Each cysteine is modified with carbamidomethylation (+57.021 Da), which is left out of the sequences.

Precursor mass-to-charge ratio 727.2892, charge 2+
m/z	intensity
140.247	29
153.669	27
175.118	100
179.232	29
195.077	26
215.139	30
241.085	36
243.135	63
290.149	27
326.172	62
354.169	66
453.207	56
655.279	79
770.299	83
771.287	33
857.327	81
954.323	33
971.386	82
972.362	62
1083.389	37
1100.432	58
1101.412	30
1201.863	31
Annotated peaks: y1 175.118, y2 290.149, y3 453.207, y5 655.279, y6 770.299, y7 857.327, y8 971.386, y9 1100.432, b2 241.085, b3 354.169, y9-NH3 1083.389, a3 326.172, EI internal 243.135
Likeliest peptide: (-17.03)-QEIENSDSDYDR
Certainty: 99%
Mods: cyclisation to pyroglutamate on the N-terminus | Precursor error: -0.2 ppm | Taxon: Mycobacterium tuberculosis | Order not shown by the fragments: Q1-E2, S8-D9

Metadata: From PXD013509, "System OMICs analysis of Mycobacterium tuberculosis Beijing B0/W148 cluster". Organism(s): Mycobacterium tuberculosis. Proteogenomic and multi-omics characterisation of Mycobacterium tuberculosis strain RUS_B0, a representative of the Beijing B0/W148 cluster, compared with reference strain H37Rv. Label-free proteomics of cultured cells was combined with genome and RNA-seq data to find expression differences, correct gene start sites and identify new genes; the H37Rv proteome came from a separate dataset. The sample: material: cells; medium: Middlebrook 7H9 with OADC; extract: whole-cell lysate, in-gel trypsin digest. The sample was digested using trypsin. The spectra were recorded on Q Exactive.